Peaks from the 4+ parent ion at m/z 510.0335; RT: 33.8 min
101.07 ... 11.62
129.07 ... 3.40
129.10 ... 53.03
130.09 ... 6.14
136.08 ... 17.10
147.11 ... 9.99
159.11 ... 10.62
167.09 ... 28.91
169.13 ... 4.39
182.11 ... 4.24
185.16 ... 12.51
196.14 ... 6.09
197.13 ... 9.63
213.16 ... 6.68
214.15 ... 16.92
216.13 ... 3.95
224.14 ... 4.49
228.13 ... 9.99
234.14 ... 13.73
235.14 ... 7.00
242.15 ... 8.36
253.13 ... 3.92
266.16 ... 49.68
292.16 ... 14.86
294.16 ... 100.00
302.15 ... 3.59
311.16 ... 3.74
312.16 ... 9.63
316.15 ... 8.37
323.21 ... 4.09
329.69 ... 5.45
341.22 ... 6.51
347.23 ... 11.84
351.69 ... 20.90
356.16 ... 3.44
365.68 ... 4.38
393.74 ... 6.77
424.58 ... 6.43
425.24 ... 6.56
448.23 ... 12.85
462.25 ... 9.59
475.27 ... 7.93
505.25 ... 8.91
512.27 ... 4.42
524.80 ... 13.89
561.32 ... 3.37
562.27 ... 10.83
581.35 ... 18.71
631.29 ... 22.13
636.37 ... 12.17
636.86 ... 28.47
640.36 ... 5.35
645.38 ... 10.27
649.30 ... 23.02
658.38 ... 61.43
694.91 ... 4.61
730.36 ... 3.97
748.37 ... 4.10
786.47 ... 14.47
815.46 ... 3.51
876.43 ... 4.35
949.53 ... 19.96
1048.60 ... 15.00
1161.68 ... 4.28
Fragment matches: 147.11 -> y1; 234.14 -> y2; 347.23 -> y3; 462.25 -> y4; 561.32 -> y5; 658.38 -> y6; 329.69 -> y6^2; 786.47 -> y7; 393.74 -> y7^2; 949.53 -> y8; 475.27 -> y8^2; 1048.60 -> y9; 524.80 -> y9^2; 1161.68 -> y10; 581.35 -> y10^2; 645.38 -> y11^2; 694.91 -> y12^2; 294.16 -> b2; 448.23 -> b4; 505.25 -> b5; 253.13 -> b5^2; 562.27 -> b6; 649.30 -> b7; 748.37 -> b8; 876.43 -> b9; 129.10 -> y1-H2O; 130.09 -> y1-NH3; 216.13 -> y2-H2O; 640.36 -> y6-H2O; 636.37 -> y11-H2O^2; 636.86 -> y11-NH3^2; 631.29 -> b7-H2O; 316.15 -> b7-H2O^2; 730.36 -> b8-H2O; 365.68 -> b8-H2O^2; 167.09 -> a1; 266.16 -> a2; 169.13 -> internal-VP-CO; 185.16 -> internal-IV-CO; 197.13 -> internal-VP; 213.16 -> internal-IV; 214.15 -> internal-QI-CO; 228.13 -> internal-VQ; 242.15 -> internal-QI; 292.16 -> internal-YK; 312.16 -> internal-PVD; 341.22 -> internal-VQI; 356.16 -> internal-PGGGS; 425.24 -> internal-PVDL; 512.27 -> internal-PVDLS; 101.07 -> imm. Q; 136.08 -> imm. Y
Sequence: H[Carbamidomethyl]VPGGGSVQIVYKPVDLSK
Est. probability: 0.45
Also possible: [Carbamidomethyl]-HVPGGGSVQIVYKPVDLSK (prob. 0.25)
Localization is not certain.

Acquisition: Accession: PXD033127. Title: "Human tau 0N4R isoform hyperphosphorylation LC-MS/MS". Material from Homo sapiens was analysed. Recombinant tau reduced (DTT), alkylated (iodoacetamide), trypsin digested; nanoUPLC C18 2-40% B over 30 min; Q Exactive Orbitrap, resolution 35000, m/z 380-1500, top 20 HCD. Conditions of this sample: material: recombinant tau 0N4R protein; genotype: wild type tau; treatment: PKA then SAPK4 phosphorylation. Cleaved with trypsin. Instrument = Q Exactive.